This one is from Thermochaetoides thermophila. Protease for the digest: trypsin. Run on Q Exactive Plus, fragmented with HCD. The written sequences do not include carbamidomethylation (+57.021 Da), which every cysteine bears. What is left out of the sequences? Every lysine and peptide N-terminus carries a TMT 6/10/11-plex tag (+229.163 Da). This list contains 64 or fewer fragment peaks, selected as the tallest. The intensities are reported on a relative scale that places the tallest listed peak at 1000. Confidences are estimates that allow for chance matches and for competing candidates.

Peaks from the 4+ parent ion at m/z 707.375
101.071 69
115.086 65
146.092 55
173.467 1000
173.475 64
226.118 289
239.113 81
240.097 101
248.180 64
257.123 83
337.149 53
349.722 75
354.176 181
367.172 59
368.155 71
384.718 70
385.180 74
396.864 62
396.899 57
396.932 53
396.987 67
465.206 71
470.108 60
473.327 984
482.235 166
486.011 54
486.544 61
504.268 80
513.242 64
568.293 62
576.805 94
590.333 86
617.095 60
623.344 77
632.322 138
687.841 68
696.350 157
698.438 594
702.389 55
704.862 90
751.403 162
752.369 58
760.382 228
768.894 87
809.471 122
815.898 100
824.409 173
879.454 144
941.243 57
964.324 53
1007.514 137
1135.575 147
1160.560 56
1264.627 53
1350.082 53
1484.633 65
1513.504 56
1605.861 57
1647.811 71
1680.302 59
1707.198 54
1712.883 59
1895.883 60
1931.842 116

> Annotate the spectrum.
473.327 y2 +PK, 698.438 y4 +PQ, 349.722 y4++, 590.333 y8++, 623.344 b3 +HQQ, 751.403 b4 +Q, 879.454 b5 +Q, 1007.514 b6 +Q, 504.268 b6++, 1135.575 b7 +Q, 568.293 b7++, 632.322 b8++ +Q, 696.350 b9++ +Q, 760.382 b10++ +Q, 1647.811 b11 +Q, 824.409 b11++, 809.471 y5-NH3, 687.841 b9-NH3++, 815.898 b11-NH3++, 226.118 int(QP), 257.123 int(QQ), 354.176 int(QQP), 385.180 int(QQQ), 482.235 int(QQQP), 513.242 int(QQQQ), 101.071 immonium Q

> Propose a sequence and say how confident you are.
HQQQQQQQQQQPQQQPQPK
Probability: 99%
Other candidates: none close